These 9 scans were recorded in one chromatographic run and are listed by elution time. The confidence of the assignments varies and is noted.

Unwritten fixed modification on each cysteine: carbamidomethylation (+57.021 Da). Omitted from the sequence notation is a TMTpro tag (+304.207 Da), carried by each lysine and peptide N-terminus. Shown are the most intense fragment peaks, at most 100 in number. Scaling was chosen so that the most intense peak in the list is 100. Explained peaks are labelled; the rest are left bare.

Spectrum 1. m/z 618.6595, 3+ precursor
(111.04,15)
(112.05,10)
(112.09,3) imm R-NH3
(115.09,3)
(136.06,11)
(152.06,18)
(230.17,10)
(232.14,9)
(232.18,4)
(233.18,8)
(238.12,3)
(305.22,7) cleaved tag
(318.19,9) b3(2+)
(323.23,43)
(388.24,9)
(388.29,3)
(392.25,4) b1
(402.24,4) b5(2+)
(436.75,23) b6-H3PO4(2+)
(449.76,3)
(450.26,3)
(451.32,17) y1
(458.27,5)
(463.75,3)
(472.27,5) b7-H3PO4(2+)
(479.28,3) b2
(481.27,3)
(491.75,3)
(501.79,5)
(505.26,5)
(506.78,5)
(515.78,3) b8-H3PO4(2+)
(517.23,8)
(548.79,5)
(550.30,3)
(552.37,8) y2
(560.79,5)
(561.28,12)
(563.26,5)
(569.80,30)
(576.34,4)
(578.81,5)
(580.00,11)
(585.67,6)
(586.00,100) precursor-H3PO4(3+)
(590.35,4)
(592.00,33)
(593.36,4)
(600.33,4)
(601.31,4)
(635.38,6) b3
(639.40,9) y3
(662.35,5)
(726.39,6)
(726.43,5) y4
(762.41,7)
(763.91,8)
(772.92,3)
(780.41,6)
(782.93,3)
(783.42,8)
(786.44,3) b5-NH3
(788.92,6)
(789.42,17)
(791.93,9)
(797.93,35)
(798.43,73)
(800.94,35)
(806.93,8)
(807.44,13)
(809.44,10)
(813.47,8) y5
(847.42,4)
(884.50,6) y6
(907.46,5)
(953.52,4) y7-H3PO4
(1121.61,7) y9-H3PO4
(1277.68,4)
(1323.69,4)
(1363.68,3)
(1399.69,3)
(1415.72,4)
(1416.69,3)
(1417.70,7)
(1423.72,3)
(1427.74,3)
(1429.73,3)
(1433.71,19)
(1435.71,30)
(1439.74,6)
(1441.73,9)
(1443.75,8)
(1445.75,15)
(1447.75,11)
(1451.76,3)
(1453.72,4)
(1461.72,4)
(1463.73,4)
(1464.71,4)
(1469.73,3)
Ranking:
- SSRPAS[+79.9663]ASSSTK (confident)

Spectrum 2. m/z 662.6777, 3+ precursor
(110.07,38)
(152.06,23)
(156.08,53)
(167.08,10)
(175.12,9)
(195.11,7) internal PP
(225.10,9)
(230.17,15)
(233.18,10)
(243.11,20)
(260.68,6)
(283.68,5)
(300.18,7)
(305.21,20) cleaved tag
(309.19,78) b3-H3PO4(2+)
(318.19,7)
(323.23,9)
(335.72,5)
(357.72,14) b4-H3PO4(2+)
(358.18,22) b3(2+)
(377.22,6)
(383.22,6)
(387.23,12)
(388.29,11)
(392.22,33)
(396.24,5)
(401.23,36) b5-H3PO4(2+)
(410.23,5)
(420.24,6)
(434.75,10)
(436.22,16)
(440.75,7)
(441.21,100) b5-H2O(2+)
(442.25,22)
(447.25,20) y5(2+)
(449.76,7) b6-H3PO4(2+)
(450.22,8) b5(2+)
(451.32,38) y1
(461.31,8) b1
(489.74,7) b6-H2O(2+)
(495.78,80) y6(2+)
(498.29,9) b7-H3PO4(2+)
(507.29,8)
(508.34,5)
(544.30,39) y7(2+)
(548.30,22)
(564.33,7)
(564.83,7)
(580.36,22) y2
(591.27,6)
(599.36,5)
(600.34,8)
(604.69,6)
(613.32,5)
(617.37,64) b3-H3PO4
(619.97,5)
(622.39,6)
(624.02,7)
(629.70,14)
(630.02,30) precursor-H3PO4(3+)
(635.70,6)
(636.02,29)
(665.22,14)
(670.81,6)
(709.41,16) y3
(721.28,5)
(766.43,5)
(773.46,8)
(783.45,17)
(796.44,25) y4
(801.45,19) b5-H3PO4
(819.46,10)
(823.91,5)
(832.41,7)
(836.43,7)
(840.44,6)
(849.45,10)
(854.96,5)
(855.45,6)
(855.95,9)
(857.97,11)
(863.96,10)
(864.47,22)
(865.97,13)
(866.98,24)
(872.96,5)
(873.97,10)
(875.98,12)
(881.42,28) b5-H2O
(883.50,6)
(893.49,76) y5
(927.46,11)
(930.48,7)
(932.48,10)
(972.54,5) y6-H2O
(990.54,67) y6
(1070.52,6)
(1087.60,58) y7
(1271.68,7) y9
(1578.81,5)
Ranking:
- RSS[+79.9663]PSPPPSEEK (fairly confident)
- RS[+79.9663]SPSPPPSEEK (doubtful)
The site of the modification is ambiguous.

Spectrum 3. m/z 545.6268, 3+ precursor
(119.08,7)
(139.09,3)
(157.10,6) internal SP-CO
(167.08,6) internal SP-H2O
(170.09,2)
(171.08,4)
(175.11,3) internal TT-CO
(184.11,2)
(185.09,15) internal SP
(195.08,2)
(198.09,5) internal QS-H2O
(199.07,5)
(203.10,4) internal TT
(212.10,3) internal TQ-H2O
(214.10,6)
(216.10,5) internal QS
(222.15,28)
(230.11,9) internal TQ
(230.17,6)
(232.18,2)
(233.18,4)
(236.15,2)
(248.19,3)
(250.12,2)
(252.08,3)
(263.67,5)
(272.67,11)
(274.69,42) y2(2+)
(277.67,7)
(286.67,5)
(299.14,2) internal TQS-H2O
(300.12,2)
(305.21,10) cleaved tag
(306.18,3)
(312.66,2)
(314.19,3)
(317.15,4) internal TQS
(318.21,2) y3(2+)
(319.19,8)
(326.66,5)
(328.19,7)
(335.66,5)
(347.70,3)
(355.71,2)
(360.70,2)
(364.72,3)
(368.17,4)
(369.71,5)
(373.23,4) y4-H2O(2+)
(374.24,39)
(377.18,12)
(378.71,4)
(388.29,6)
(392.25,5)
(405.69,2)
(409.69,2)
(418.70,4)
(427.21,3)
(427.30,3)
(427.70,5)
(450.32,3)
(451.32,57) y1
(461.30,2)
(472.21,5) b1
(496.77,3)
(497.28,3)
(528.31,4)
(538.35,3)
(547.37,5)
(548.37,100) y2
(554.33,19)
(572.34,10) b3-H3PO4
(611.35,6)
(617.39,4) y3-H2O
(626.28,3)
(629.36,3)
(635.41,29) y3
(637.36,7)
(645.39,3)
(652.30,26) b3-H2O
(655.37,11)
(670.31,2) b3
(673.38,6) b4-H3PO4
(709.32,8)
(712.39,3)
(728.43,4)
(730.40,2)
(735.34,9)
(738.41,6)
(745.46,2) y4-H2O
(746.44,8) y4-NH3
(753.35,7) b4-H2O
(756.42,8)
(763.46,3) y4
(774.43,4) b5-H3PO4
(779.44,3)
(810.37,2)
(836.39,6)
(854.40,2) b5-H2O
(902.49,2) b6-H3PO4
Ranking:
- S[+79.9663]PTTTQSPK (confident)

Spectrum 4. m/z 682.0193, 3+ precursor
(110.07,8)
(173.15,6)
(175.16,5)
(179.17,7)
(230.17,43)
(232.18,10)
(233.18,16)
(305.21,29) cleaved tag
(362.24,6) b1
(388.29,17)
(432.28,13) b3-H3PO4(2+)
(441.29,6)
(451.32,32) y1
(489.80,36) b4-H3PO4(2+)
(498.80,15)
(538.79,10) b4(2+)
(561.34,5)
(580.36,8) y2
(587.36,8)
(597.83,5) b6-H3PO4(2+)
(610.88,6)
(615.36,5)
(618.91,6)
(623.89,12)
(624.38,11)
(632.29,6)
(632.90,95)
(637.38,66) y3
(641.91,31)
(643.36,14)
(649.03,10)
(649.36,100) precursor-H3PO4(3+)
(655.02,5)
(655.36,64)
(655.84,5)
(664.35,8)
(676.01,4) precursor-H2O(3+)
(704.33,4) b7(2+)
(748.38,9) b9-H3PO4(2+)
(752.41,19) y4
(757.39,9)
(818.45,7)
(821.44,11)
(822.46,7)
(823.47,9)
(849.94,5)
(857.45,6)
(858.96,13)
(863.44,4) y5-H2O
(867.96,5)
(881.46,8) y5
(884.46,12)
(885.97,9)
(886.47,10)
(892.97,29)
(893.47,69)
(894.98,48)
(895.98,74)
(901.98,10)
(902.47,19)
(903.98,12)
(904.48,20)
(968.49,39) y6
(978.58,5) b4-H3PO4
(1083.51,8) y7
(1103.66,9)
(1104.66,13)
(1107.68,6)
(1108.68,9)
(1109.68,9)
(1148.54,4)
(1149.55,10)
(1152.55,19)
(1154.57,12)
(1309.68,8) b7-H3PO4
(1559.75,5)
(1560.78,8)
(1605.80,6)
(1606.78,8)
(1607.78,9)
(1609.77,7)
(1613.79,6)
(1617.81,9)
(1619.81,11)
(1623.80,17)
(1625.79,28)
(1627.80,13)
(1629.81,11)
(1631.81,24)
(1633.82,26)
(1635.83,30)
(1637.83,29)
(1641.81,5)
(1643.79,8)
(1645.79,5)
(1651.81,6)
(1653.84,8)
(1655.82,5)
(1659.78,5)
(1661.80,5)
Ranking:
- GKS[+79.9663]DSEDGEK (confident)

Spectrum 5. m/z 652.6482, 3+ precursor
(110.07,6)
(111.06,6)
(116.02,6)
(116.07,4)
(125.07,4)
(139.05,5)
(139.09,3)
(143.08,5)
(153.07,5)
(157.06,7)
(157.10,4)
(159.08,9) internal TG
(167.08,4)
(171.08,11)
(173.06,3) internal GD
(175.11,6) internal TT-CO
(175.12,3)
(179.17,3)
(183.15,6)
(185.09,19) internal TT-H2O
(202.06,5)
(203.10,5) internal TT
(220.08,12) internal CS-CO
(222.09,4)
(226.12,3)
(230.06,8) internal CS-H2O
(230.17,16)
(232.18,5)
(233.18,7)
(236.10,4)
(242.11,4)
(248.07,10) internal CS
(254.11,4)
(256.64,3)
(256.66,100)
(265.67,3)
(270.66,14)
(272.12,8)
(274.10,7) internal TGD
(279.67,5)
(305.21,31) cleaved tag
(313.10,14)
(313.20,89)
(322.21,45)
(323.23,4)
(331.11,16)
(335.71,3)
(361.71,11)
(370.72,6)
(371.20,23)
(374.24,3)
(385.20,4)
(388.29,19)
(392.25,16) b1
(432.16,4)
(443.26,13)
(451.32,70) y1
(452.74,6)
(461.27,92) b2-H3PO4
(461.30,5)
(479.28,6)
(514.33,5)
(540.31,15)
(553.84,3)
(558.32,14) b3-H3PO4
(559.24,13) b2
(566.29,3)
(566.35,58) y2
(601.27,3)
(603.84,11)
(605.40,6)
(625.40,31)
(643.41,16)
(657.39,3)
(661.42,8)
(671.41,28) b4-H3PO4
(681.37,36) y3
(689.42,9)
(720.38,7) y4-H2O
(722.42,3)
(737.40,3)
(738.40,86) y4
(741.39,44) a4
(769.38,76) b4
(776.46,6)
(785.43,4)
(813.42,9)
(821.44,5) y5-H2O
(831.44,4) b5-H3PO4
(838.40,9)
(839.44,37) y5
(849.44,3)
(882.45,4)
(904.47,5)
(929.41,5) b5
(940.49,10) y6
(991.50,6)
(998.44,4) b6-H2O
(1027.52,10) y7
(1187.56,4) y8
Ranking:
- SS[+79.9663]PICSTTGDDK (confident)

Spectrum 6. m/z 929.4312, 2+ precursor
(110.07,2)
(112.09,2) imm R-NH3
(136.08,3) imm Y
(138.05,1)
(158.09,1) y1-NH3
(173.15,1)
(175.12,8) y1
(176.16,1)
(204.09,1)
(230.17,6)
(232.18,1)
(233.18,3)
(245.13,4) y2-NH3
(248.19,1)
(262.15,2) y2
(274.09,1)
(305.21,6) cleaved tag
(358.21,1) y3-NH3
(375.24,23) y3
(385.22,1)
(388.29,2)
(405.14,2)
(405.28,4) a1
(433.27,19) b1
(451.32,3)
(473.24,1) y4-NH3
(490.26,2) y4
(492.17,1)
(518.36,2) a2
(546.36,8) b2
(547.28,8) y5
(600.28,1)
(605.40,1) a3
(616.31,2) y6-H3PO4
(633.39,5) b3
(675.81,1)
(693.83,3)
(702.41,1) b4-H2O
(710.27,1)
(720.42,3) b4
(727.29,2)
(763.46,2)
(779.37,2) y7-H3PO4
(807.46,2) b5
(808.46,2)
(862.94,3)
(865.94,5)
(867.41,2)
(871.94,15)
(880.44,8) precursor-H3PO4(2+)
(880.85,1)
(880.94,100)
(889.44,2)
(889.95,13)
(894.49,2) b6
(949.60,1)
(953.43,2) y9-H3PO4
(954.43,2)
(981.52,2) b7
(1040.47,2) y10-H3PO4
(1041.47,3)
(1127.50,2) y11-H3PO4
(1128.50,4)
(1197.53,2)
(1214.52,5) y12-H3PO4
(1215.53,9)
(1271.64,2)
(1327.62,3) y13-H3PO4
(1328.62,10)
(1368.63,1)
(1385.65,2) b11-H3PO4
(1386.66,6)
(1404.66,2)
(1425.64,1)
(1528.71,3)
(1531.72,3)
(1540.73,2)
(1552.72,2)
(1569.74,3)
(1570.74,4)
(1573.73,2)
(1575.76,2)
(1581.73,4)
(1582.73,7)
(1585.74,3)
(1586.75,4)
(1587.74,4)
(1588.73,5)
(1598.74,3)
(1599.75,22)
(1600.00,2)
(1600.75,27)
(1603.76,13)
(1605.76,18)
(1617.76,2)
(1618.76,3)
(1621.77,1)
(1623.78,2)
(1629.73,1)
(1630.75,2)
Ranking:
- QLSSSSSYS[+79.9663]GDISR (confident)

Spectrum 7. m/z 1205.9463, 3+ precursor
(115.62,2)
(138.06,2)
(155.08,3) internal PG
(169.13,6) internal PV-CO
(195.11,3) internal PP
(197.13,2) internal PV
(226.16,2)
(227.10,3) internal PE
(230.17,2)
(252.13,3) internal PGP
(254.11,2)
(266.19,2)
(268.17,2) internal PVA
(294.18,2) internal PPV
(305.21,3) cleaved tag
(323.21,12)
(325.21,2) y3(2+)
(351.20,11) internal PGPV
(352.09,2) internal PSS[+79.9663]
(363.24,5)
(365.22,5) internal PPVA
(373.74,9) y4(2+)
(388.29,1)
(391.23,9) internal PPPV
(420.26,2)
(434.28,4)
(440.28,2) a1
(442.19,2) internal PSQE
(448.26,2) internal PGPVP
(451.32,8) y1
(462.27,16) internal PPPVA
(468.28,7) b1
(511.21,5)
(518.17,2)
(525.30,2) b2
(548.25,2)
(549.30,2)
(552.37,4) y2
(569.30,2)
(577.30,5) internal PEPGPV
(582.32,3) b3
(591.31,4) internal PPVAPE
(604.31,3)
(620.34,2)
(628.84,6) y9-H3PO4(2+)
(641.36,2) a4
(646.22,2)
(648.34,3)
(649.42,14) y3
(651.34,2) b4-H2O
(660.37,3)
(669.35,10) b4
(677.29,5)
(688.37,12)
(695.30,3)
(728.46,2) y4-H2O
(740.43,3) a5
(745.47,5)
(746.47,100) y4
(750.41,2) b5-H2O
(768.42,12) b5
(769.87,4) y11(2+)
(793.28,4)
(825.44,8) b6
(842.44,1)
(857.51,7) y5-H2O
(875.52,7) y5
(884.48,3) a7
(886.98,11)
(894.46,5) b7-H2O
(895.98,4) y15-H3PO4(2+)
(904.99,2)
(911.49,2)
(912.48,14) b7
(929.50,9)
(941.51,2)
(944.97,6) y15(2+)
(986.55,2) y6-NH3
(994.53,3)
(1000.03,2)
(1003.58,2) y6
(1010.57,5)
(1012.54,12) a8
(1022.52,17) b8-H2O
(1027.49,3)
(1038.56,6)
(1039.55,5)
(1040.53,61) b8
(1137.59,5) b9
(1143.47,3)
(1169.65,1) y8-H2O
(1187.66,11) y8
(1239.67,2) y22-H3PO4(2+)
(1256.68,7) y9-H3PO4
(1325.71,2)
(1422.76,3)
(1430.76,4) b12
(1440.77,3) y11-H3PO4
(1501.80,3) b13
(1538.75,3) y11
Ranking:
- YGGSVGSQPPPVAPEPGPVPSS[+79.9663]PSQEPPTK (confident)

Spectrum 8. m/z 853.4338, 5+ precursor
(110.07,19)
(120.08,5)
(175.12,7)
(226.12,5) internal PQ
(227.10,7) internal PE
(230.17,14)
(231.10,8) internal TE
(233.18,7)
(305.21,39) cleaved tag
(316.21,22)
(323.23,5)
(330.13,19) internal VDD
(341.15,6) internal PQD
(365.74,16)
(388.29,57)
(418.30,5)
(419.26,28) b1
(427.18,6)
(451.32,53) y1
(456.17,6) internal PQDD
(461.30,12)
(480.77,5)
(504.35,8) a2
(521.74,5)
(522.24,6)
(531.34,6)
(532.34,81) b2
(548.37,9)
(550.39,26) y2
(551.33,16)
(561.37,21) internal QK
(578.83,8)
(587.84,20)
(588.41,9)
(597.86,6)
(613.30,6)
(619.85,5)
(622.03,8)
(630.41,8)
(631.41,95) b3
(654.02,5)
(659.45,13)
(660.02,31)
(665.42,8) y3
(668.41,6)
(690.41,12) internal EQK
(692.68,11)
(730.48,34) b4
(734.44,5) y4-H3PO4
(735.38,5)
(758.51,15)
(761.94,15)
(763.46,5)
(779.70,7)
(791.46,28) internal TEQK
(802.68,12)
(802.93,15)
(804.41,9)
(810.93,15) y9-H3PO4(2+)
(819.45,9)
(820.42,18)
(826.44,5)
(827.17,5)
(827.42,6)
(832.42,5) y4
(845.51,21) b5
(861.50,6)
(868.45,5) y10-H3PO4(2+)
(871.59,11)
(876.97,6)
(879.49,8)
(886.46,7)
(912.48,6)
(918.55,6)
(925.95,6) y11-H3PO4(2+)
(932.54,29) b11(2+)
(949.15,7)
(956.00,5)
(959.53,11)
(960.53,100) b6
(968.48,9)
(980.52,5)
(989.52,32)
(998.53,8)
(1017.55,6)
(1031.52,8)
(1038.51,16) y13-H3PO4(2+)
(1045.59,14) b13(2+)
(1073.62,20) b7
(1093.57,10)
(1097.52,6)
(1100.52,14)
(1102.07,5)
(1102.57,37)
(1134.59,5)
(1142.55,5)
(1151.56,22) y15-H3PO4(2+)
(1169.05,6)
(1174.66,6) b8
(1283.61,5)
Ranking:
- NIVVDDITEQKPEPQDDGKST[+79.9663]ES[+79.9663]DVK (tentative)
- NIVVDDITEQKPEPQDDGKS[+79.9663]TES[+79.9663]DVK (tentative)
The site of the modification is ambiguous.

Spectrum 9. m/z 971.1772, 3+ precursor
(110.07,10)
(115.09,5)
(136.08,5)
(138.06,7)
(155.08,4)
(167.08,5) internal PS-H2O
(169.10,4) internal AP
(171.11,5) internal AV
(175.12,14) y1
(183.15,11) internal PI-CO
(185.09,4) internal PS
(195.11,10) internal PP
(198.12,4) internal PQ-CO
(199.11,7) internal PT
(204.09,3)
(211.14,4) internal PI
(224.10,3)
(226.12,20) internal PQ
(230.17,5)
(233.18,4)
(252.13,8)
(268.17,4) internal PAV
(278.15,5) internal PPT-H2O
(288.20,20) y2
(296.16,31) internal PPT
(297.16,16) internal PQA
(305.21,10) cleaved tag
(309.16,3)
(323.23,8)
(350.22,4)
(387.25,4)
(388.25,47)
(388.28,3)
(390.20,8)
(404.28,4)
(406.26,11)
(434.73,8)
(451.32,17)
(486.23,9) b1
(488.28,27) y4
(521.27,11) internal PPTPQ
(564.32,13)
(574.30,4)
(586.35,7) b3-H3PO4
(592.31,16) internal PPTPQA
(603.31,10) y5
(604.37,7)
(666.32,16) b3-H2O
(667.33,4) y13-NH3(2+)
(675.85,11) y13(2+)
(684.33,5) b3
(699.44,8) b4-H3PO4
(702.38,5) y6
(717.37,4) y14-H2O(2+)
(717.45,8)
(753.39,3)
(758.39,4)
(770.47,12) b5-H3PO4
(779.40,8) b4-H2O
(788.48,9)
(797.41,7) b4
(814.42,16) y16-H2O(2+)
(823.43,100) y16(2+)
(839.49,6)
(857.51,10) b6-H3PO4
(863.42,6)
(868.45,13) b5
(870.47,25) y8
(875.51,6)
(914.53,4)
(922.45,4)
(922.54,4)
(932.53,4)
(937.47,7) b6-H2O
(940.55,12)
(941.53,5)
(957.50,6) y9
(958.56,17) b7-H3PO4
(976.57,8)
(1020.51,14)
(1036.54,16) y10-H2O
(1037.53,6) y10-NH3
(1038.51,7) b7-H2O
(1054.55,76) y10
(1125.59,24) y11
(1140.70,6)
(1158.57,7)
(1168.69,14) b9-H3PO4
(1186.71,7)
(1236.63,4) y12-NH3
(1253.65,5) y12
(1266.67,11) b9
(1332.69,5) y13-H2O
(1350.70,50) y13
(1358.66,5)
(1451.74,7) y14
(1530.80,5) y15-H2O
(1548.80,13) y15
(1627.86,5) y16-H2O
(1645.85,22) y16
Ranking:
- T[+79.9663]PTLASTPIPPTPQAPSPAVDAEIR (confident)

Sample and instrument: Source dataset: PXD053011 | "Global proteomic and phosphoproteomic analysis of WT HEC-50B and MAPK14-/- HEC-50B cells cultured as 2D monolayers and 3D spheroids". Organism(s): Homo sapiens. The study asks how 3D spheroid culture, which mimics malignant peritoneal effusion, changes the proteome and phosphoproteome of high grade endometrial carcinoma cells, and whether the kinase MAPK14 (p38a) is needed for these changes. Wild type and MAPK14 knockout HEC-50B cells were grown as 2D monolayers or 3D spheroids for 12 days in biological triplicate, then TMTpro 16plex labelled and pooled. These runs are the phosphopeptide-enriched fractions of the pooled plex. Experimental condition: strain: HEC-50B; material: cells; time: 12 days culture; extract: phosphopeptides (Fe-NTA enrichment); mixed conditions: wild type and MAPK14 knockout, 2D monolayer and 3D spheroid; fraction: 3. Proteins were subjected to digestion with trypsin. Setup: Orbitrap Exploris 480, HCD.